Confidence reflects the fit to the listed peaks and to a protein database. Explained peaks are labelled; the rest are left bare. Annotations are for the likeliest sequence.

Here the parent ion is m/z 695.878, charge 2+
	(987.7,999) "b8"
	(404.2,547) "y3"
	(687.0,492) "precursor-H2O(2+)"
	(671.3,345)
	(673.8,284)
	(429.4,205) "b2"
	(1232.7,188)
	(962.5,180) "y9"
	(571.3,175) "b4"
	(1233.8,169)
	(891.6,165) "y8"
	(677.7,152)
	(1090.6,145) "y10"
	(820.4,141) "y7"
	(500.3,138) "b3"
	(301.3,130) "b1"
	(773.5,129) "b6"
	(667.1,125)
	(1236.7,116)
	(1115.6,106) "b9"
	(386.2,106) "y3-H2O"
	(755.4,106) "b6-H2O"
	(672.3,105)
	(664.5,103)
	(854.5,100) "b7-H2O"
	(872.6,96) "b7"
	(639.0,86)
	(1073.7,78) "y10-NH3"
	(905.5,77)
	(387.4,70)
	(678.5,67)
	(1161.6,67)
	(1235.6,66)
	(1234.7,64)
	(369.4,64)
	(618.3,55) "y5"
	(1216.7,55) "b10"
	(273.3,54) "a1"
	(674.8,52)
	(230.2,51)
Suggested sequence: (tmt)-AQAATTVDQTR
Estimated confidence: very high
Runners-up: nothing close
Backbone bonds with an ion: 9 of 10; Neutral mass: 1389.741 Da

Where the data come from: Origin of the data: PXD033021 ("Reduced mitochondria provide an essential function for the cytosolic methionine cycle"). The sample derives from Paratrimastix pyriformis. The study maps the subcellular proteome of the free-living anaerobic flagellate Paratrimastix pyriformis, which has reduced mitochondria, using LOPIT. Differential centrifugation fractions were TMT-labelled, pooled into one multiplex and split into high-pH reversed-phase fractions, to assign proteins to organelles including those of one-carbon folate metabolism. Recorded for this sample: material: cells; tmt channels: differential centrifugation subcellular fractions (LOPIT). Enzymatic digestion was performed using trypsin. Fragmentation was carried out by CID, with Orbitrap Fusion as the instrument. Fragment tolerance: 0.5 m/z.